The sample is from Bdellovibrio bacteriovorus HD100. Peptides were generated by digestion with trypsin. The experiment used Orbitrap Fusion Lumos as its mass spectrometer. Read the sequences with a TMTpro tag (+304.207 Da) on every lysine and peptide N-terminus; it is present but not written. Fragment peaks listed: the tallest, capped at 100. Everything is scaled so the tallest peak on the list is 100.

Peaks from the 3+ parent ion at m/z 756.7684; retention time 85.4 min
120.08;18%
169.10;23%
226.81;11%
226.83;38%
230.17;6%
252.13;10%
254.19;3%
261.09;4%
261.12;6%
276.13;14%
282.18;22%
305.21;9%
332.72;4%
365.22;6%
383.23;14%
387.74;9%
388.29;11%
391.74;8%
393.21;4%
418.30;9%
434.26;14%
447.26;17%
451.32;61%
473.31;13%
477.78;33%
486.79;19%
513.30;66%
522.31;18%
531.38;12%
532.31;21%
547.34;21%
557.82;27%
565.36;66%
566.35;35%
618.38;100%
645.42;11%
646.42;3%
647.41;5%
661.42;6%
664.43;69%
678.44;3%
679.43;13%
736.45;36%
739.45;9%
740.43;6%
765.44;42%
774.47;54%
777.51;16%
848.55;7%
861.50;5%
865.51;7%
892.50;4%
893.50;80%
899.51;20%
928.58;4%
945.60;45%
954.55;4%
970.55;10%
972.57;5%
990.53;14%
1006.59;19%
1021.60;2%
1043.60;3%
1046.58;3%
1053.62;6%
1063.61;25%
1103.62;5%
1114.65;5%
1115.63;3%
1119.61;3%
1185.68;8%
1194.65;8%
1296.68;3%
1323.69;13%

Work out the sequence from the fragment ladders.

Precursor at m/z 756.7684 and 3+, hence neutral mass 2267.283 Da.

y fragments, read from the C-terminus, starting with one water and one proton (19.018):
y1 451.32: +432.30 = K(+304.21)
y2 565.36: +114.04 = N
y3 664.43: +99.07 = V
y4 777.51: +113.08 = L/I
y5 848.55: +71.04 = A
y6 945.60: +97.05 = P
Intact peptide (MH+) less the final y ion: 1322.69 = an unresolved gap

The b series is read from the N-terminus and starts from a proton (1.007):
b1 434.26: +433.25 = E with the terminal +304.21
b2 547.34: +113.08 = L/I
b3 618.38: +71.04 = A
b4 765.44: +147.06 = F
b5 893.50: +128.06 = Q
b6 1006.59: +113.09 = L/I
b7 1063.61: +57.02 = G
b8 1194.65: +131.04 = M
b9 1323.69: +129.04 = E

Peptide: ELAFQIGMEPAIVNK | calculated mass: 2267.284 Da. These steps cannot tell L from I.

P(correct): 0.99
Peak labels: 120.08 -> immonium F | 169.10 -> PA internal | 261.09 -> ME internal | 276.13 -> FQ internal | 282.18 -> PAI internal | 305.21 -> whole tag | 332.72 -> y3++ | 434.26 -> b1 | 451.32 -> y1 | 473.31 -> y6++ | 547.34 -> b2 | 565.36 -> y2 | 618.38 -> b3 | 646.42 -> y3-H2O | 647.41 -> y3-NH3 | 664.43 -> y3 | 765.44 -> b4 | 777.51 -> y4 | 848.55 -> y5 | 865.51 -> a5 | 893.50 -> b5 | 928.58 -> y6-NH3 | 945.60 -> y6 | 1006.59 -> b6 | 1046.58 -> b7-NH3 | 1063.61 -> b7 | 1194.65 -> b8 | 1323.69 -> b9